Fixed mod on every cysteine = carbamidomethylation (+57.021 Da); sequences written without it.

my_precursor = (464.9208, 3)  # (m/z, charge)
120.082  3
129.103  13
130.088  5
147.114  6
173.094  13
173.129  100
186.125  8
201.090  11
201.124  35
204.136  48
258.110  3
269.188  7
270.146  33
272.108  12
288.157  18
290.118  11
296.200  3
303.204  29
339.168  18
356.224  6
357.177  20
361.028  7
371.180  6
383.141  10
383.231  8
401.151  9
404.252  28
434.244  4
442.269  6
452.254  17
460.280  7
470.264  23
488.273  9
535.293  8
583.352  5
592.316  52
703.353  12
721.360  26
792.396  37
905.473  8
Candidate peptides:
1) SLSSLLAEGMTVGK (0.99)
PTMs: none | Theoretical neutral mass: 1391.7330 Da | Error: +5.4 ppm | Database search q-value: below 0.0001 | Residues the ladder does not order: S1-L2, S4-L5
Peak labels: y1-H2O 129.103, y1-NH3 130.088, y1 147.114, internal AE-CO 173.094, a2 173.129, y2-H2O 186.125, internal AE 201.090, b2 201.124, y2 204.136, internal AEG 258.110, b3-H2O 270.146, internal GMT-H2O 272.108, b3 288.157, internal GMT 290.118, y3 303.204, b4-H2O 357.177, y4 404.252, a5 460.280, b5-H2O 470.264, b5 488.273, y5 535.293, b6-H2O 583.352, y6 592.316, y7-H2O 703.353, y7 721.360, y8 792.396, y9 905.473

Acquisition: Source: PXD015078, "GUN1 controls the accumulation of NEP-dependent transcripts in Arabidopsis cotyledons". Origin (species): Arabidopsis thaliana. Conditions of this sample: strain: Col-0; genotype: wild type; material: seedlings (cotyledons); treatment: lincomycin; time: 6 days after sowing; extract: soluble protein fraction. Protein cleavage by trypsin. Acquisition was done on Q Exactive.